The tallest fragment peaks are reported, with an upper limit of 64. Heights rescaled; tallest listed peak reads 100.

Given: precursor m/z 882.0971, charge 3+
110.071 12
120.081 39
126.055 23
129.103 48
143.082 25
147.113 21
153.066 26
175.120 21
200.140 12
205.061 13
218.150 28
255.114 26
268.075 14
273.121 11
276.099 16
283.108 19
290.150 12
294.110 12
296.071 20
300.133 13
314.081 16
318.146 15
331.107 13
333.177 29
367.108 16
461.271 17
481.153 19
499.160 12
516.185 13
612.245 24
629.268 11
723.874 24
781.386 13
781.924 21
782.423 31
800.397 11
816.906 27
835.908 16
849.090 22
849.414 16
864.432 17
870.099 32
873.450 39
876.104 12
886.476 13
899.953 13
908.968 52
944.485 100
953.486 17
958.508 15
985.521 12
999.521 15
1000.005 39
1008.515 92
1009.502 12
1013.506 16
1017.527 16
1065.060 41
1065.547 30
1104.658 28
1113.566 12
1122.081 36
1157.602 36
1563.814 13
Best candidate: (+42.01)-QC(+57.02)ANLQAAIADAEQRGEMALKDAK, 60%
Interpreted peaks: 147.11 y1; 218.15 y2; 333.18 y3; 461.27 y4; 723.87 y13^2; 781.39 y14^2; 816.91 y15^2; 873.45 y16^2; 908.97 y17^2; 944.49 y18^2; 1008.52 y19^2; 1065.06 y20^2; 1122.08 y21^2; 1157.60 y22^2; 331.11 b2; 516.19 b4; 629.27 b5; 129.10 y1-H2O; 200.14 y2-H2O; 864.43 y16-H2O^2; 899.95 y17-H2O^2; 999.52 y19-H2O^2; 1000.01 y19-NH3^2; 1113.57 y21-NH3^2; 314.08 b2-NH3; 499.16 b4-NH3; 612.25 b5-NH3; 143.08 a1; 876.10 parent-H2O^3

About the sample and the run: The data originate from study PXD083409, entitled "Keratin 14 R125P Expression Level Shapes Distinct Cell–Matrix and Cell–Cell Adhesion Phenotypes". Origin (species): Homo sapiens. Proteolytic enzyme: trypsin. MS/MS acquired on Q Exactive HF.